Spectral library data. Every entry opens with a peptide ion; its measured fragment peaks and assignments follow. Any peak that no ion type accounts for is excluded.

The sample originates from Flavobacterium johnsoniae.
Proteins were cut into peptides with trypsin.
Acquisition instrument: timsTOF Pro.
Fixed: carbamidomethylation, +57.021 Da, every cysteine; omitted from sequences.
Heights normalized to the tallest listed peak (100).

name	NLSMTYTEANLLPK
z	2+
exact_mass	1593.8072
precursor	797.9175
228.132   20 (b2+)
244.166   33 (y2+)
297.156   59 (b3-H2O+)
298.145   17 (b3-NH3+)
315.167   36 (b3+)
357.249   18 (y3+)
428.198   30 (b4-H2O+)
566.295   20 (y10-H2O++)
631.825   25 (y11-H2O++)
655.417   58 (y6+)
784.458   40 (y7+)
788.907   47 (parent-H2O++)
885.501   83 (y8+)
993.451   28 (b9-H2O+)
1048.579   100 (y9+)
1149.616   77 (y10+)
1280.665   26 (y11+)
1367.702   42 (y12+)
$$$$
Confidence: 99%

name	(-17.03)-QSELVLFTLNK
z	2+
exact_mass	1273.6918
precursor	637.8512
213.158   4 (int(LV))
261.155   11 (y2+)
310.100   3 (b3-H2O+)
328.113   10 (b3+)
374.237   3 (y3+)
413.205   26 (a4+)
423.183   3 (b4-H2O+)
441.196   50 (b4+)
457.284   2 (y4-H2O+)
475.289   18 (y4+)
540.264   38 (b5+)
622.357   66 (y5+)
653.342   6 (b6+)
718.407   4 (y6-NH3+)
735.442   100 (y6+)
816.491   3 (y7-H2O+)
834.507   26 (y7+)
$$$$
Confidence: 99%

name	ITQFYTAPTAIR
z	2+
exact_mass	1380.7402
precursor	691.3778
230.116   6 (int(TQ))
325.186   25 (b3-H2O+)
343.197   11 (b3+)
377.183   7 (int(TQF))
439.195   4 (int(QFY))
460.290   5 (y4+)
462.275   8 (a4+)
490.268   19 (b4+)
557.341   81 (y5+)
625.336   8 (a5+)
628.379   55 (y6+)
634.836   7 (y11++)
653.329   9 (b5+)
711.409   3 (y7-H2O+)
729.427   100 (y7+)
736.364   2 (b6-H2O+)
754.379   4 (b6+)
807.411   4 (b7-H2O+)
825.410   5 (b7+)
874.476   5 (y8-H2O+)
892.490   100 (y8+)
1021.548   3 (y9-H2O+)
1039.560   76 (y9+)
1149.609   65 (y10-H2O+)
1150.595   15 (y10-NH3+)
1167.617   47 (y10+)
1250.665   17 (y11-H2O+)
1381.754   18 (parent+)
$$$$
Confidence: 99%

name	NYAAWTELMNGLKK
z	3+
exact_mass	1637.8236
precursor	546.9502
275.205   12 (y2+)
278.115   6 (b2+)
349.155   6 (b3+)
445.310   17 (y4+)
559.361   21 (y5+)
645.850   14 (y11++)
690.399   26 (y6+)
803.483   29 (y7+)
932.525   30 (y8+)
1033.575   34 (y9+)
1219.645   24 (y10+)
1272.667   9 (y11-H2O+)
1361.724   100 (y12+)
$$$$
Confidence: 99%

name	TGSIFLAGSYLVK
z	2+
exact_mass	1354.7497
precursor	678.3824
228.094   3 (b3-H2O+)
341.180   13 (b4-H2O+)
359.192   12 (b4+)
359.268   4 (y3+)
488.252   18 (b5-H2O+)
499.290   6 (y9++)
522.330   6 (y4+)
591.348   16 (y5-H2O+)
601.334   22 (b6-H2O+)
609.355   4 (y5+)
619.345   8 (b6+)
666.384   65 (y6+)
669.377   6 (parent-H2O++)
737.418   91 (y7+)
850.500   100 (y8+)
997.573   78 (y9+)
$$$$
Confidence: 99%